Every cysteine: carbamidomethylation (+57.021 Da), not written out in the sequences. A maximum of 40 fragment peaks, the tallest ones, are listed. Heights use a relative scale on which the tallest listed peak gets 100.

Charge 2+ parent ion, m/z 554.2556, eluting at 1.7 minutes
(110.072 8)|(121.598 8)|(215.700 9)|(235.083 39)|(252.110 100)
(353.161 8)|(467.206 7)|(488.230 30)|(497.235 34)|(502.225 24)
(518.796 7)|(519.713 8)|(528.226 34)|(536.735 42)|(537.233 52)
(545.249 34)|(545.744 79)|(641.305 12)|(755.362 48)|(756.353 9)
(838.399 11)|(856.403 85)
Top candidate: NHTNHNQSR - 99%
Explained intensity: 72%
Bonds covered: 4 of 8
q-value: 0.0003
Organism: Nasonia vitripennis
Observed mass: 1106.497 Da
Order taken from the database: H5-R9
Peak assignments: 110.072: imm H, 235.083: b2-17, 252.110: b2, 353.161: b3, 467.206: b4, 488.230: y8-18^2+, 497.235: y8^2+, 545.249: parent-18^2+, 545.744: parent-17^2+, 641.305: y5, 755.362: y6, 838.399: y7-18, 856.403: y7

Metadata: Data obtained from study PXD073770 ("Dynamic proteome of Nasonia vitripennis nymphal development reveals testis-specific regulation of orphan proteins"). Derived from Nasonia vitripennis. The peptides come from proteins digested with trypsin. Measured on Q Exactive HF.